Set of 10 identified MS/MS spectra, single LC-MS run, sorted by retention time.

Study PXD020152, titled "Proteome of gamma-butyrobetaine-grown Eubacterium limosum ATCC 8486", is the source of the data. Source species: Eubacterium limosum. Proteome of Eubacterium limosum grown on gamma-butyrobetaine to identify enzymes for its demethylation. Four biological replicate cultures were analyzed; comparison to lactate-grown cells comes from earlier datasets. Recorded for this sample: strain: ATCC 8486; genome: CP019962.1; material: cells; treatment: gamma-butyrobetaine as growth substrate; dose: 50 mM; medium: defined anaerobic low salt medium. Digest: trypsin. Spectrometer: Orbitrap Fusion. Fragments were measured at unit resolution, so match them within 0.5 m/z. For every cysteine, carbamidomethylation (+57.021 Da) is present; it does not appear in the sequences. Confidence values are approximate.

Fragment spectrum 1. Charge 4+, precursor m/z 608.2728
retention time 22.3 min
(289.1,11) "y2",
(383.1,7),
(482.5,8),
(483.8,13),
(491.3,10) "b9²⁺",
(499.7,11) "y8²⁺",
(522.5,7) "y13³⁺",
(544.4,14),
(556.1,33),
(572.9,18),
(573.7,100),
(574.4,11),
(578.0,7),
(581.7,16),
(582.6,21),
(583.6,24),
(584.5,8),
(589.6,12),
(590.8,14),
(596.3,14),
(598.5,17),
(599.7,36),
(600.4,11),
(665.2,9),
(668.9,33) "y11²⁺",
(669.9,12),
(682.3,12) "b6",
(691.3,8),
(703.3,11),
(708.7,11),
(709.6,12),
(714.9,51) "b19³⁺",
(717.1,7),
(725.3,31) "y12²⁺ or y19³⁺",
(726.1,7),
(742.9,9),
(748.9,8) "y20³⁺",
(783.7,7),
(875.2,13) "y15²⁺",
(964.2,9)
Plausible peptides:
* WATHGEPSDINSHPHCSIDNR [fairly high, 90%]
Bond coverage: 7 of 20
Protein: Glutamine--fructose-6-phosphate aminotransferase [isomerizing] (glmS, A0ABT5UNZ4)
Position in protein: 75-95

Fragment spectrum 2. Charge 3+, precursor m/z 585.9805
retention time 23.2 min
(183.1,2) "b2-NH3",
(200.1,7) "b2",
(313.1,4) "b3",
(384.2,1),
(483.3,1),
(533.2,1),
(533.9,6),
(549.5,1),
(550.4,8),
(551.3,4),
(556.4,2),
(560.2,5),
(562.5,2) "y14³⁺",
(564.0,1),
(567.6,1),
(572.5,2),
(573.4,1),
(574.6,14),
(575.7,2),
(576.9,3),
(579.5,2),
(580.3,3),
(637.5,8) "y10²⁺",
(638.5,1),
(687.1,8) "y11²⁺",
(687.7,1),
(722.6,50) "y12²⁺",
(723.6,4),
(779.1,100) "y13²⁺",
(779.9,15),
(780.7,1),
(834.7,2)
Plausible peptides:
* AQIAVLQEQQDKQEK [fairly high, 90%]
Bond coverage: 5 of 14

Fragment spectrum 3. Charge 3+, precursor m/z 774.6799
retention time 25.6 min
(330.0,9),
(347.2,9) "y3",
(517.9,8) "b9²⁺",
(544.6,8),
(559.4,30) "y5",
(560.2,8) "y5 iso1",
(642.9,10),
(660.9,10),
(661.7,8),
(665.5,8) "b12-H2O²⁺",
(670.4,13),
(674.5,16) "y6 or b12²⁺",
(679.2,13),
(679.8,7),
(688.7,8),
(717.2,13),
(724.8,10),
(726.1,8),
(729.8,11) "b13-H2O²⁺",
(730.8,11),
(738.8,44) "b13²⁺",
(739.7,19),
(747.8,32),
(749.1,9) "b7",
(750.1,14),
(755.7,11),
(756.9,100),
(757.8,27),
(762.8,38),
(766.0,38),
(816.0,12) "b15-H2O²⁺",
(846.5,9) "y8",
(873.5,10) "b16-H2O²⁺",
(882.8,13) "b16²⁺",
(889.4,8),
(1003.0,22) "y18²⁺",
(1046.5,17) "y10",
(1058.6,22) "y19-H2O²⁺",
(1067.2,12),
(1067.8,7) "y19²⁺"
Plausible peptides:
* TSENDSDERIEAEATDPDLSK [fairly high, 90%]
Bond coverage: 8 of 20
Protein: L-carnitine/gamma-butyrobetaine antiporter (B2M23_05505, A0AAC9QSV2)
Position in protein: 512-532

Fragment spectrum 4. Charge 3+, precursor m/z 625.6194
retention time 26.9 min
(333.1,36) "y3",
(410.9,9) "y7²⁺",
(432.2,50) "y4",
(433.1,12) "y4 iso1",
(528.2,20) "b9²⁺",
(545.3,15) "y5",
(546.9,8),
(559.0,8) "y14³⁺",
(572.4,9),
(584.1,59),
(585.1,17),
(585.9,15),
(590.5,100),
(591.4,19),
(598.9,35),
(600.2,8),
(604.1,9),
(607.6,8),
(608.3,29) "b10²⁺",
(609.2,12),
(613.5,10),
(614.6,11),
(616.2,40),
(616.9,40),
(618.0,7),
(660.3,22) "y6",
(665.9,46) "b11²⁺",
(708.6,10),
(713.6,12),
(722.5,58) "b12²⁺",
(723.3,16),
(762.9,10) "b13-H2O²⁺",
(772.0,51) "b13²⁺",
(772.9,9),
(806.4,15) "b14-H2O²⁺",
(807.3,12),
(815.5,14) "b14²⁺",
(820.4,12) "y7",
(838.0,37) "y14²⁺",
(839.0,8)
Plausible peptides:
* SIVNHDEMECDLVSAR [high, 99%]
Bond coverage: 7 of 15
Protein: protein adenylyltransferase (B2M23_16575, A0AAC9W4L1)
Position in protein: 72-87

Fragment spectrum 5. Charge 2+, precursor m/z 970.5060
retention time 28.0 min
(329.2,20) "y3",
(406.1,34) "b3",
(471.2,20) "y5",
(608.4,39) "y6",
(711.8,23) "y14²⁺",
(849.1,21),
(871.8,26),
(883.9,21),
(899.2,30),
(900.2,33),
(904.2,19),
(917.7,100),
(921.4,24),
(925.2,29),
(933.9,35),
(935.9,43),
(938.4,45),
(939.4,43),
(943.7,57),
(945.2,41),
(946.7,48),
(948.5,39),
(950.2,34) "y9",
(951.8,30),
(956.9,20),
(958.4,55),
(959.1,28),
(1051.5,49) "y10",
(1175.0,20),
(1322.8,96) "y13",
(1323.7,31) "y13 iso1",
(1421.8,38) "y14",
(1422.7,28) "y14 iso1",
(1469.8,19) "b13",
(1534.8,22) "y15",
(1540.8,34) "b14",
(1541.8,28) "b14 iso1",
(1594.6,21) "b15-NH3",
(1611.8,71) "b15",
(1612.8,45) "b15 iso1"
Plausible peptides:
* NQYIVGTLTENVHAAPGR [high, 99%]
Bond coverage: 9 of 17

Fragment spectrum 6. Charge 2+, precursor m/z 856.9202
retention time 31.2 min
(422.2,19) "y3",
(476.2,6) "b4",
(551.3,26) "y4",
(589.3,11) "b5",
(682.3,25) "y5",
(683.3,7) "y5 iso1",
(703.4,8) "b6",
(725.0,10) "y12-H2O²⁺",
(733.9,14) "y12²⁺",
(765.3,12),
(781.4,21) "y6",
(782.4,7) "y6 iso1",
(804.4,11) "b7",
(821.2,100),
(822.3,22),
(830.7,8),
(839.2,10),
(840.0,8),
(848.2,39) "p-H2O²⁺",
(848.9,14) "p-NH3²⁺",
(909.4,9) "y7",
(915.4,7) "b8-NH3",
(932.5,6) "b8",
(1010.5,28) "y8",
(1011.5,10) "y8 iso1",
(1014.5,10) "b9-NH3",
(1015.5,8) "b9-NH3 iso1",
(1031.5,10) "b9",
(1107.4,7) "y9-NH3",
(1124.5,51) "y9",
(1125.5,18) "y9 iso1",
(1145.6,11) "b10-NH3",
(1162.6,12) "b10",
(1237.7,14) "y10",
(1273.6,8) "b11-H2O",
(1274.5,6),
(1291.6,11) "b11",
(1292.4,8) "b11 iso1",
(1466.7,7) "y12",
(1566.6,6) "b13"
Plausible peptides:
* FVNDLNTQVMEFQK [high, 99%]
Bond coverage: 10 of 13

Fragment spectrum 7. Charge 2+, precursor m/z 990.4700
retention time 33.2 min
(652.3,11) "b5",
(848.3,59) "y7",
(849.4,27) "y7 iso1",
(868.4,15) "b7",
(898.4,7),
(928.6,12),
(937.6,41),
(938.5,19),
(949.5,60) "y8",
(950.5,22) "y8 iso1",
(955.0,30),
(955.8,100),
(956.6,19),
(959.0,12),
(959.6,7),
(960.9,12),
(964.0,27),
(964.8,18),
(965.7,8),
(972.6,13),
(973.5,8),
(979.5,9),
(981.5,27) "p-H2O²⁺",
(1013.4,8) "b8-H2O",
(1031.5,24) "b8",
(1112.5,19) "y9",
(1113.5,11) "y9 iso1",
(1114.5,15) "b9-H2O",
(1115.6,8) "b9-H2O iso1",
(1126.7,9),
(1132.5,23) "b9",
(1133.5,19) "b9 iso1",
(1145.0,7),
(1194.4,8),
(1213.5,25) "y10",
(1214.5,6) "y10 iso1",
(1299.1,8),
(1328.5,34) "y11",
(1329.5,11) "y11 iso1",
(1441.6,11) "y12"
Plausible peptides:
* FLYDIDTYTPTDQLM(ox)K [fairly high, 90%]
Bond coverage: 6 of 15
Protein: Cell envelope-related transcriptional attenuator domain-containing protein (B2M23_07210, A0AAC9QTE0)
Position in protein: 312-327

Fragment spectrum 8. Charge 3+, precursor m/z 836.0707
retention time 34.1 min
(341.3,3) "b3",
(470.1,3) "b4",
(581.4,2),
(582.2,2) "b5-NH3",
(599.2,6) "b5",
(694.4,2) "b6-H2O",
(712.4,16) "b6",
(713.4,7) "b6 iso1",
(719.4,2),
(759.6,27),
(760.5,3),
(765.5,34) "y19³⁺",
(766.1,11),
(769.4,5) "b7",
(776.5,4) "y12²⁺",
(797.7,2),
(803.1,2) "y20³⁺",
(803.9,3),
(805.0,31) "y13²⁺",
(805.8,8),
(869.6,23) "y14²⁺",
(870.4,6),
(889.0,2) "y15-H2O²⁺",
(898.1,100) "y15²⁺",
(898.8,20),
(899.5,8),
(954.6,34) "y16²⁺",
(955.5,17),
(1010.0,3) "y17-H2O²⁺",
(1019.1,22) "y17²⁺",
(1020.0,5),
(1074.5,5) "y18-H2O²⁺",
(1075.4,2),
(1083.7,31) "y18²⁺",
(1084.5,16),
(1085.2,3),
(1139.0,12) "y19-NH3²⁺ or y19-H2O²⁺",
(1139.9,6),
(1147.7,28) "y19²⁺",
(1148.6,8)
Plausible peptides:
* VIQEELGEGDVIDEIEDYRER [fairly high, 90%]
Bond coverage: 9 of 20

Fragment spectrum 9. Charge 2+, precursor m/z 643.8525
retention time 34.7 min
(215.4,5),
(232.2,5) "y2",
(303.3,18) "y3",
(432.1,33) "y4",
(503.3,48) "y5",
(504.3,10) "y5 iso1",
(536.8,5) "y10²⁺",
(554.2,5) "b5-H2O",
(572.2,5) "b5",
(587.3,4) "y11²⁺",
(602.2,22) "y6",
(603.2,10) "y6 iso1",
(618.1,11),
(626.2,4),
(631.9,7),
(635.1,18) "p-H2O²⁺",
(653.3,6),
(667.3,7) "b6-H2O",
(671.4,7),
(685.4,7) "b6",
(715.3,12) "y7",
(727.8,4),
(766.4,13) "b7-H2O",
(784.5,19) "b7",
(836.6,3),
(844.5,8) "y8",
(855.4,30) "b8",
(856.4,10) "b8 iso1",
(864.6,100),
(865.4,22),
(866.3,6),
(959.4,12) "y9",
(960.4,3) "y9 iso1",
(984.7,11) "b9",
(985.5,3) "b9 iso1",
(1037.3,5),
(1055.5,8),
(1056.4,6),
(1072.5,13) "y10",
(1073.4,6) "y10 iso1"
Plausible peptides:
* ITLDELVAEAGR [high, 99%]
Bond coverage: 10 of 11

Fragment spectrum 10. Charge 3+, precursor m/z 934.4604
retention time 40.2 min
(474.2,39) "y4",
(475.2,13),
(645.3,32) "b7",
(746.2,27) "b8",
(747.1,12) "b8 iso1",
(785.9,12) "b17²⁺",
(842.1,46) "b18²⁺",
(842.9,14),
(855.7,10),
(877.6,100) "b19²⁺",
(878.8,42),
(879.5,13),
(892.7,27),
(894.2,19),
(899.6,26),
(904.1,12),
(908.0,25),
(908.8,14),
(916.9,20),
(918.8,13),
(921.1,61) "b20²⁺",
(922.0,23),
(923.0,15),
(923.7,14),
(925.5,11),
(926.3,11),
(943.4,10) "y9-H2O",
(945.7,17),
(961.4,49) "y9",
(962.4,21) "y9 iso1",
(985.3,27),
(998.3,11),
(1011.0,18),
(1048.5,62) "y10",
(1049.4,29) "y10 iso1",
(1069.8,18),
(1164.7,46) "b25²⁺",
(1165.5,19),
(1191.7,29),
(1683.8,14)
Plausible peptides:
* CAGGEAVTPTGAAILAELASPADGFPAMR [fairly high, 90%]
Bond coverage: 7 of 28
Protein: TIGR00299 family protein (B2M23_11065, A0AAC9QUR3)
Position in protein: 186-214